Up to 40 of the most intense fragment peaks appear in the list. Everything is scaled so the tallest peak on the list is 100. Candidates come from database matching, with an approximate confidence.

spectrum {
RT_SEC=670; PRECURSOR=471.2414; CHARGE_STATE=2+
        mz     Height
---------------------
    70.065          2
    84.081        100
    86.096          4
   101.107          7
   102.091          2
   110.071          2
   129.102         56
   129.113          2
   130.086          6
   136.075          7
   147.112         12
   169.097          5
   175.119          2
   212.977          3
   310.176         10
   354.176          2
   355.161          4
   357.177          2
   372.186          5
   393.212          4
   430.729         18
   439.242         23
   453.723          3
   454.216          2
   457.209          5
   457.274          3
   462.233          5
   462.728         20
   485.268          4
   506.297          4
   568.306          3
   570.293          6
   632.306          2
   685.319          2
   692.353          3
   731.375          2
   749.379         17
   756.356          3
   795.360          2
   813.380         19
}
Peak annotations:
immonium K-NH3 84.081
y1-H2O 129.102
precursor-CH4SO++ 439.242
precursor-NH3++ 462.728
y7 813.380
y7-CH4SO 749.379
y1 147.112
y2 310.176
immonium Y 136.075
a1 101.107
y1-NH3 130.086
y4 570.293
y3 457.209
b2-NH3 169.097
precursor-H2O++ 462.233
b4 372.186
y4-CH4SO 506.297
y3-CH4SO 393.212
immonium L/I 86.096
b4-NH3 355.161
b5 485.268
y6-CH4SO 692.353
b6-CH4SO 568.306
y6 756.356
a5 457.274
b6 632.306
b7 795.360
b4-H2O 354.176
y5 685.319
internal GADI 357.177
Leading candidate: KGADIM[+15.9949]YK (prob. 0.99)
Modifications: oxidation on M6; Elemental formula: C41H68N10O13S; Monoisotopic mass: 940.4688 Da; Precursor mass error: -0.6 ppm; Bond coverage: 7 of 7; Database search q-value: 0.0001

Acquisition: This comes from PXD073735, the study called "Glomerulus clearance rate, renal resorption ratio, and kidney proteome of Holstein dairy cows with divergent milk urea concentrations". Material from Bos taurus was analysed. Recorded for this sample: strain: German Holstein; material: kidney cortex and medulla; medium: total mixed ration, 15% crude protein. The peptides come from proteins digested with trypsin. The spectra were recorded on Q Exactive HF.